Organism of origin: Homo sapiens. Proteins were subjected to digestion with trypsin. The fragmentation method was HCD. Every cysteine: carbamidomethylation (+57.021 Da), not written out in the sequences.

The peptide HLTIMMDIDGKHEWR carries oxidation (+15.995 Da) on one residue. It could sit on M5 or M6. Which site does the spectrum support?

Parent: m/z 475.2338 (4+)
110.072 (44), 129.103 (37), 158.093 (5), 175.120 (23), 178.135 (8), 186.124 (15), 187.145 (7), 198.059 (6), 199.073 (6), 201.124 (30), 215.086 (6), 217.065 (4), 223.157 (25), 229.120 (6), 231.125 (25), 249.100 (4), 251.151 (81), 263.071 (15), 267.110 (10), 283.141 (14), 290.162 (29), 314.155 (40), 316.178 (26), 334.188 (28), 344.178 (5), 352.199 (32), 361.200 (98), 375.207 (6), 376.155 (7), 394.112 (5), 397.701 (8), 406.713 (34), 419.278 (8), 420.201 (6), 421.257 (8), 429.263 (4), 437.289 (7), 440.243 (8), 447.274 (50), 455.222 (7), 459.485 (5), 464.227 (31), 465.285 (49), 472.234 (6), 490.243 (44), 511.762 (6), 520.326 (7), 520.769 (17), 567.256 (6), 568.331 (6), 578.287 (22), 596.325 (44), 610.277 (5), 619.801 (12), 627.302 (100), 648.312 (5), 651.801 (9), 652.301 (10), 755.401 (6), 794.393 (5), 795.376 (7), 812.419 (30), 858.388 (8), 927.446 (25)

The peptide is HLTIMM(ox)DIDGKHEWR; the site is M6. Ion evidence (b5 at 596.325 and y10++ at 651.801) fits M6, not M5.

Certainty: 99%
Peak assignments:
110.072,immonium H
158.093,y1-NH3
175.120,y1
186.124,int(GK)
201.124,int(DI-CO)
223.157,a2
229.120,int(DI)
249.100,int(HE-H2O)
251.151,b2
263.071,int(M(ox)D)
267.110,int(HE)
314.155,y4++
334.188,b3-H2O
352.199,b3
361.200,y2
376.155,int(M(ox)DI)
394.112,int(MM(ox)D)
406.713,y6++
437.289,a4
447.274,b4-H2O
455.222,y7-H2O++
464.227,y7++
465.285,b4
472.234,y3-H2O
490.243,y3
511.762,y8-H2O++
520.769,y8++
568.331,a5
578.287,y9++
596.325,b5
610.277,y4-NH3
619.801,y10-CH4SO++
627.302,y4
651.801,y10++
652.301,y10++ M+1
755.401,y5
794.393,b7-CH4SO
812.419,y6
858.388,b7
927.446,y7